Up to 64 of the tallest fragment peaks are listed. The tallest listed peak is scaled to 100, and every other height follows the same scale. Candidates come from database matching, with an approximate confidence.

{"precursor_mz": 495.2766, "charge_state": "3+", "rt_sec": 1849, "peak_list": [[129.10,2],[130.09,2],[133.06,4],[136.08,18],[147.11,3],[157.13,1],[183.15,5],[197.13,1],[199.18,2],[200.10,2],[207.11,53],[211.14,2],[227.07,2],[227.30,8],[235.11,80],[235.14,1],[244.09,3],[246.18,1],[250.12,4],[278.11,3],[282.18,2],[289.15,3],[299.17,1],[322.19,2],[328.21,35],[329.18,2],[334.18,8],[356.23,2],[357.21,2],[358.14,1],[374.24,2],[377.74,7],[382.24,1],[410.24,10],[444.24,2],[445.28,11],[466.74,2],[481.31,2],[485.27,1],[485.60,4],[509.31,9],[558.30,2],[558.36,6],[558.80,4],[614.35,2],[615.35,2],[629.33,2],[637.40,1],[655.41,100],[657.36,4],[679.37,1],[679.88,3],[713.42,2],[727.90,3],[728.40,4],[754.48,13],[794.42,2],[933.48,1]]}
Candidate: TIAAGTAAIGYLAYK, possible, 50%; alternatively SPVEVAQDVLAAVGK at M+1, unlikely, 20%
The fragments do not clearly separate these candidates.
Assigned peaks (top candidate):
mz,ion
147.11,y1
329.18,y5++
485.27,y9++
357.21,b4
657.36,b8
129.10,y1-H2O
130.09,y1-NH3
197.13,b2-H2O
136.08,Y immonium

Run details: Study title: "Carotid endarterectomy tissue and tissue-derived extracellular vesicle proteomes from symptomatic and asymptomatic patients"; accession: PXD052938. Organism of origin: Homo sapiens. Cleavage enzyme: trypsin. Precursors were fragmented using HCD; instrument: Orbitrap Exploris 480.